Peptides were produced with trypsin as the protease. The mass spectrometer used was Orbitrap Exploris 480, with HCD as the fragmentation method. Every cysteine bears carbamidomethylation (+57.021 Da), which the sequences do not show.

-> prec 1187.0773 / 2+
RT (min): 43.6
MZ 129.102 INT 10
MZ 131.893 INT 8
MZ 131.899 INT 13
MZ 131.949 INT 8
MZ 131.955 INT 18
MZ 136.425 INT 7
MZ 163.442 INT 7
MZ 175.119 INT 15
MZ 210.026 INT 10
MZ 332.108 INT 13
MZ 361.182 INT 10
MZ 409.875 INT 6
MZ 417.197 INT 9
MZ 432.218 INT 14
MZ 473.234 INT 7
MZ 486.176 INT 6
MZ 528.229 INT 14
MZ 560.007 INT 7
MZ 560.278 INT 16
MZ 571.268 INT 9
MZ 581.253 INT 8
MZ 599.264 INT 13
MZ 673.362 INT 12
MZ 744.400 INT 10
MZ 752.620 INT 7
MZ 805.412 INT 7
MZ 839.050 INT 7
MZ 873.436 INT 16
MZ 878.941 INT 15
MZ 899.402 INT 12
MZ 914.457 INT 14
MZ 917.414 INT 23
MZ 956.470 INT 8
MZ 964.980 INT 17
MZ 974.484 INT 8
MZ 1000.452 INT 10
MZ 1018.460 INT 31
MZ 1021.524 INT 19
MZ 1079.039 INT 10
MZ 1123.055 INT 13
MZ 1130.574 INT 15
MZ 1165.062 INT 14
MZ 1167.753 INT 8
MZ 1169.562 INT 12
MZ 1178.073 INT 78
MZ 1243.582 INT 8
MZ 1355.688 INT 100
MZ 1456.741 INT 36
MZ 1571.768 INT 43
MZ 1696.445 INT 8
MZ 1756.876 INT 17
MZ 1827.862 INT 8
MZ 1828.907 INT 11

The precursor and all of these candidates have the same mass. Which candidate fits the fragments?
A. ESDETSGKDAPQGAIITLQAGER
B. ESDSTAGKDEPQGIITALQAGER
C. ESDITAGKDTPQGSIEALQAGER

C

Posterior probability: 0.99
Fragment annotation: y13 (1355.688) | precursor-18^2 (1178.073) | y15 (1571.768) | y14 (1456.741) | b10 (1018.460) | b9 (917.414) | y20^2 (1021.524) | y17 (1756.876) | y19^2 (964.980) | y8 (873.436) | y5 (560.278) | y1 (175.119) | y11 (1130.574) | y17^2 (878.941) | y4 (432.218) | b5-18 (528.229) | y18^2 (914.457) | b6-18 (599.264) | b3 (332.108) | b9-18 (899.402) | y6 (673.362) | y7 (744.400) | y3 (361.182) | b10-18 (1000.452) | y21^2 (1079.039) | int(SDIT) (417.197) | b12 (1243.582) | y19-17^2 (956.470)